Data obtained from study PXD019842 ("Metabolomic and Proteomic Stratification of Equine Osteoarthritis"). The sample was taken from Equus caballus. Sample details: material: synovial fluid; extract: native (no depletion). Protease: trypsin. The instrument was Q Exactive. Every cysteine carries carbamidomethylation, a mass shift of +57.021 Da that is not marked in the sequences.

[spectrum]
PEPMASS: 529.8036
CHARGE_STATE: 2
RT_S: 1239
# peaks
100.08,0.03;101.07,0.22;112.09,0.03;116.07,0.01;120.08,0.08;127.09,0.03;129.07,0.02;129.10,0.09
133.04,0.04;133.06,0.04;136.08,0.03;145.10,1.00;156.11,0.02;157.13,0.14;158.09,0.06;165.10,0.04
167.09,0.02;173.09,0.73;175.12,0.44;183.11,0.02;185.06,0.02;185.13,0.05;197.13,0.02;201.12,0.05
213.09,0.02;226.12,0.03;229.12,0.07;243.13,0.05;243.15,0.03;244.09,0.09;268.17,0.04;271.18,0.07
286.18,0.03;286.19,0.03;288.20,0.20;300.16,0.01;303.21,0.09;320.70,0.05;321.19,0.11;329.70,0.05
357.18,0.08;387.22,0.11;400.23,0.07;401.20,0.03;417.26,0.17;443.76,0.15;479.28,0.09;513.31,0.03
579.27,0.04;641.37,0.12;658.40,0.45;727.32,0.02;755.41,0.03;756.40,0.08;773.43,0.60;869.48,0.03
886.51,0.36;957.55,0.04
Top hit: TALDQINKR
Confidence: 99%
Modifications: none
Formula: C44H79N15O15
Theoretical neutral mass: 1057.5880 Da
Precursor mass error: +4.4 ppm
Backbone bonds with an ion: 7 of 8
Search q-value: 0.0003
From protein: Histidine-rich glycoprotein (hrg, A0A915VF08)
Measured neutral mass: 1057.593 Da
Residues whose order the peaks leave open: Q5-I6
Labelled peaks: y1 = 175.12 | y2 = 303.21 | y3 = 417.26 | y5 = 658.40 | y5²⁺ = 329.70 | y6 = 773.43 | y6²⁺ = 387.22 | y7 = 886.51 | y7²⁺ = 443.76 | y8 = 957.55 | y8²⁺ = 479.28 | b2 = 173.09 | b3 = 286.18 | b4 = 401.20 | y1-NH3 = 158.09 | y2-NH3 = 286.19 | y3-NH3 = 400.23 | y5-NH3 = 641.37 | y5-NH3²⁺ = 321.19 | y6-H2O = 755.41 | y7-NH3 = 869.48 | b3-H2O = 268.17 | a2 = 145.10 | int(AL-CO) = 157.13 | int(AL) = 185.13 | int(LD-CO) = 201.12 | int(LD) = 229.12 | int(NK) = 243.15 | int(DQ) = 244.09 | int(ALD) = 300.16 | int(LDQ) = 357.18 | Imm-Q = 101.07 | Imm-R-NH3 = 112.09